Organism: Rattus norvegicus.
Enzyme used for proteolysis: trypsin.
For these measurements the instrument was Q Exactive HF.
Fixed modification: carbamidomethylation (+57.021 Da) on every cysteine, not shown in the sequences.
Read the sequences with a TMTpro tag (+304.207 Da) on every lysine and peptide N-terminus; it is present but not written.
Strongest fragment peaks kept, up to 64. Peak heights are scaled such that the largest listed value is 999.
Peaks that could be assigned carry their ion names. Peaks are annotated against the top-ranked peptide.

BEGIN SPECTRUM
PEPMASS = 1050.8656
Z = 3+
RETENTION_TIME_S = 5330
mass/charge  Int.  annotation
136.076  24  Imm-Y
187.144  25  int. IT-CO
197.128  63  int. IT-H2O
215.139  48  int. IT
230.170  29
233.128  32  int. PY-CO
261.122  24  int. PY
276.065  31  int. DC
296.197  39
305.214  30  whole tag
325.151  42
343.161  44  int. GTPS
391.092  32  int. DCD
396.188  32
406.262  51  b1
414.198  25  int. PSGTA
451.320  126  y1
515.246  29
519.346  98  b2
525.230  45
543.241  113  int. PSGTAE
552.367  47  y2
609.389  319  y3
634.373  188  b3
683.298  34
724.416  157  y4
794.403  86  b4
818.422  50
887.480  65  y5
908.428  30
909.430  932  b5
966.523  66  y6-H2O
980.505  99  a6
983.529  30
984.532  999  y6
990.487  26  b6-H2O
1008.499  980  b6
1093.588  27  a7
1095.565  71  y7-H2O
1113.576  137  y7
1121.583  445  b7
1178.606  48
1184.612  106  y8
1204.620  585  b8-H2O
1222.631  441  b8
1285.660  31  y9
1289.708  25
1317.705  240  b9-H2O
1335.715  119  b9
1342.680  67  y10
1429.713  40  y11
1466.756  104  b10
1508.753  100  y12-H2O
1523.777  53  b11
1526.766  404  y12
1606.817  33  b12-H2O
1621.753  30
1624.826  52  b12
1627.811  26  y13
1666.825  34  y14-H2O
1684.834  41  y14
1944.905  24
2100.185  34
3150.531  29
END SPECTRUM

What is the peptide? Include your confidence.
- TIDCDVITLMGTPSGTAEPYDGTK (99%)

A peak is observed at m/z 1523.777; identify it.
That's b11 at m/z 1523.777, in other words the first 11 residues (TIDCDVITLMG), charge 1+.

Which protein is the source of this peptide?
BSD domain containing 1 (Bsdc1, A0A8I6AS17), residues 103 to 126.